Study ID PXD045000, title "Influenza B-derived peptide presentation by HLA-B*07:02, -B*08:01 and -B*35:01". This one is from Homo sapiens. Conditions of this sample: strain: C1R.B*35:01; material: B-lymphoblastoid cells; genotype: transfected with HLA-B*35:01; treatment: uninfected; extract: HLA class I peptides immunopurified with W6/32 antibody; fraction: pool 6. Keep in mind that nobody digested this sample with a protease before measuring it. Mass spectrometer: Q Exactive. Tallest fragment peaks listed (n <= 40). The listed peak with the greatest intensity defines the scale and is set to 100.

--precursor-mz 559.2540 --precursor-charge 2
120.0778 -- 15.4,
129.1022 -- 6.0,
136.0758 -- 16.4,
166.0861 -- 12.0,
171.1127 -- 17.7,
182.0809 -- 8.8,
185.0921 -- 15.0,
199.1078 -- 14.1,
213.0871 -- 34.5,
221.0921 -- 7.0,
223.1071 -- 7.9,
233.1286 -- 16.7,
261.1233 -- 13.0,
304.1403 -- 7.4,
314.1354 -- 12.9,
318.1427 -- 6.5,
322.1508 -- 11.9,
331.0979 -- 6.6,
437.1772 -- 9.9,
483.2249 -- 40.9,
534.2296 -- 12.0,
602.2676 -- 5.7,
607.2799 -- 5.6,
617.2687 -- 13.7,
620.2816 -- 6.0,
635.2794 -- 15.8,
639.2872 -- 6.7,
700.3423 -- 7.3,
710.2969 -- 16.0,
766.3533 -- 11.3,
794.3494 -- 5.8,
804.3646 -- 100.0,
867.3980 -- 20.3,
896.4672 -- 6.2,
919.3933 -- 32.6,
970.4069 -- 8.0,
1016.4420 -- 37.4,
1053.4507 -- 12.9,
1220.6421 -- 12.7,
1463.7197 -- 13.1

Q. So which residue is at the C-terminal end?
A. Phenylalanine, written F.

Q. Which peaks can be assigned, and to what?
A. 804.3646 is y7+, 483.2249 is y4+, 1016.4420 is y9+, 213.0871 is int PD, 919.3933 is y8+, 171.1127 is a2+, 233.1286 is int PY-CO, 136.0758 is immonium Y, 635.2794 is b6+, 185.0921 is int PS, 199.1078 is b2+, 617.2687 is b6-H2O+, 261.1233 is int PY, 314.1354 is b3+, 166.0861 is y1+, 534.2296 is int PDPSH, 322.1508 is int PSH, 437.1772 is int DPSH, 223.1071 is y2+, 304.1403 is int PSH-H2O, 221.0921 is int YG, 639.2872 is int PSHPYG, 318.1427 is b6++, 620.2816 is y5+, 607.2799 is a6+

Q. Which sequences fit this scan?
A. TPDPSHPYGF - 0.99

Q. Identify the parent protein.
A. Proton-coupled zinc antiporter SLC30A9, mitochondrial (SLC30A9, Q6PML9), residues 293 to 302.